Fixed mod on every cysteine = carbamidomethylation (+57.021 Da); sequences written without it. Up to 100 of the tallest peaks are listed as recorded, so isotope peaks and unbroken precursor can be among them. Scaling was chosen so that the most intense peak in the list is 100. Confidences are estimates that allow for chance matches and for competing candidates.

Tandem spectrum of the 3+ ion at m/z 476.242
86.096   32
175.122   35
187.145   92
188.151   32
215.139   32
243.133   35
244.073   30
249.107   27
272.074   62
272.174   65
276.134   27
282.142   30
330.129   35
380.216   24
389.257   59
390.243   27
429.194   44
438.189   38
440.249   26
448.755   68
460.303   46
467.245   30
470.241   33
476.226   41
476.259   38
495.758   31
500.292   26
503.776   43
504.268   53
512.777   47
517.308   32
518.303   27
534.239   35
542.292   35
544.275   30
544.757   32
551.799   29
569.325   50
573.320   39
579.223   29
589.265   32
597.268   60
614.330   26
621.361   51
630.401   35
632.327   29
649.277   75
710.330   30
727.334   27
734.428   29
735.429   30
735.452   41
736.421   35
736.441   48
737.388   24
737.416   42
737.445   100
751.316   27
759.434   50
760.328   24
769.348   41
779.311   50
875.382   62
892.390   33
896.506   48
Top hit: ECLQHELQTIR
Confidence: very strong
Modified residues: only the fixed ones
Molecular formula: C59H99N19O20S
Monoisotopic mass: 1425.7034 Da
Share of listed intensity explained: 31%
Protein: Centromere protein F (CENPF, P49454)
Organism: Homo sapiens
Precursor neutral mass: 1425.704 Da
Matched peaks: 448.755 y(7)^2 | 272.074 b(2)-H2O | 389.257 y(3) | 504.268 y(8)-NH3^2 | 569.325 y(9)^2 | 759.434 y(6) | 779.311 b(6)-H2O | 896.506 y(7) | 512.777 y(8)^2 | 503.776 y(8)-H2O^2 | 175.122 y(1) | 630.401 y(5) | 470.241 precursor-H2O^3 | 892.390 b(7)-H2O | 86.096 immonium L/I | 517.308 y(4) | 500.292 y(4)-NH3 | 440.249 y(7)-NH3^2 | 380.216 y(6)^2

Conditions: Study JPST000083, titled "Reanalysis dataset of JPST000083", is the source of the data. Taxonomy: Homo sapiens. Deep proteome profiling of a human induced pluripotent stem cell line by single-shot LC-MS/MS on a two-meter monolithic silica C18 capillary column without prefractionation. there are no experimental groups. Sample details: strain: 414C2 induced pluripotent stem cell line; material: cells. Proteins were digested with trypsin. Tandem mass spectra were obtained on TripleTOF 5600.